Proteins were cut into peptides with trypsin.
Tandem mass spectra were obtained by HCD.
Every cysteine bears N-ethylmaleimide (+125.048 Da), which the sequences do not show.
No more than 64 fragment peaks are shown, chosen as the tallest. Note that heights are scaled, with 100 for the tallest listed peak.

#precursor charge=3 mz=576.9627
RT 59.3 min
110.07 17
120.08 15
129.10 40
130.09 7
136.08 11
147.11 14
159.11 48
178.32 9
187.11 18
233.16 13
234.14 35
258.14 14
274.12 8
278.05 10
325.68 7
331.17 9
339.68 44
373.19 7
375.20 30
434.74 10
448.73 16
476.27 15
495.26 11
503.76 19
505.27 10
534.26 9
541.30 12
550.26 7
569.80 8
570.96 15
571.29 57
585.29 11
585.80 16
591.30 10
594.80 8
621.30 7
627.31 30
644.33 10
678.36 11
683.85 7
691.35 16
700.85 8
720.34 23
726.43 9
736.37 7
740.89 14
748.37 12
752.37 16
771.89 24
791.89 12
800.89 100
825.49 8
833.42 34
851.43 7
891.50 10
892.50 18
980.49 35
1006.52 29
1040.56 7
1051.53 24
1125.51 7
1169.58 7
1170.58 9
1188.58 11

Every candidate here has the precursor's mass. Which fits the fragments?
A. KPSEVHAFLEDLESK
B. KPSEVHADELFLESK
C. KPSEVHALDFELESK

Best fit: A
Totals of matched b and y ions: 24 for A, 18 for B and 18 for C.

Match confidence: 99%
Labelled peaks: 110.07: imm(H) | 120.08: imm(F) | 129.10: y1-18 | 130.09: y1-17 | 147.11: y1 | 234.14: y2 | 331.17: b6-17^2 | 339.68: b6^2 | 375.20: b7^2 | 448.73: b8^2 | 476.27: y4 | 505.27: b9^2 | 534.26: y14^3 | 541.30: b5 | 550.26: int. PSEVH | 569.80: b10^2 | 570.96: parent-18^3 | 571.29: parent-17^3 | 585.80: y10-18^2 | 591.30: y5 | 594.80: y10^2 | 621.30: int. PSEVHA | 627.31: b11^2 | 644.33: y11^2 | 678.36: b6 | 683.85: b12^2 | 720.34: y6 | 748.37: b13^2 | 752.37: y13^2 | 791.89: b14^2 | 800.89: y14^2 | 833.42: y7 | 980.49: y8 | 1051.53: y9 | 1170.58: y10-18 | 1188.58: y10